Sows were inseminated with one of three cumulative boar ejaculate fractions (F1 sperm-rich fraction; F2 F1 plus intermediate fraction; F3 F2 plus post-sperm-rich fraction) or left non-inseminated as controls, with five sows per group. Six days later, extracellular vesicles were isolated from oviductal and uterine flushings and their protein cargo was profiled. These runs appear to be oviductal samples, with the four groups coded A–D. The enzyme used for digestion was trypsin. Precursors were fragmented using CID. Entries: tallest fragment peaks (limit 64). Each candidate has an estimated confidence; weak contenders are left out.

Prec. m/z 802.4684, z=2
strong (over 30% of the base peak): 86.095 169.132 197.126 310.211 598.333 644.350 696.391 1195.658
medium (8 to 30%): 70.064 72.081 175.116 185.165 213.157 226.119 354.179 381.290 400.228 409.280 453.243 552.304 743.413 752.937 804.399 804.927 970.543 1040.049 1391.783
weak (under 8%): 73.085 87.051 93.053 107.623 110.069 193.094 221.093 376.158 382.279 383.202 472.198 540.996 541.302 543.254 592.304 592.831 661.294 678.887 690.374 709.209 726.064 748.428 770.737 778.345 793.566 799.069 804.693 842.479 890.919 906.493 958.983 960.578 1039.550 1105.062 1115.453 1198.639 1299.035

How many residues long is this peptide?
The peptide is 14 residues long.

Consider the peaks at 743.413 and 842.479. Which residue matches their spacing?
The difference is 99.066, which corresponds to valine (V), residue mass 99.068.

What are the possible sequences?
1. VLPVPQQVVPFPQR (0.99)

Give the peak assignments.
y1 +R 175.116, y3 +PQ 400.228, y5 +PF 644.350, y6 +V 743.413, y7 +V 842.479, y8 +Q 970.543, y10 +PQ 1195.658, y10^2 598.333, y12 +PV 1391.783, y12^2 696.391, y13^2 +L 752.937, b2 +VL 213.157, b3 +P 310.211, b4 +V 409.280, b9 960.578, y3-NH3 383.202, y9-NH3^2 541.302, a2 185.165, internal PV-CO 169.132, internal PV 197.126, internal PQ 226.119, internal PQQ 354.179, internal VPQQ 453.243, immonium P 70.064, immonium V 72.081, immonium L/I 86.095

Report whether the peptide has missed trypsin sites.
Zero.

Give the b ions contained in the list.
b2, b3, b4 and b9.

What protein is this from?
Beta-casein (CSN2, P39037), residues 184 to 197; it is shared, with other genes numbering 12.

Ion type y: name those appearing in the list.
y1, y3, y5, y6, y7, y8, y10, y12 and y13.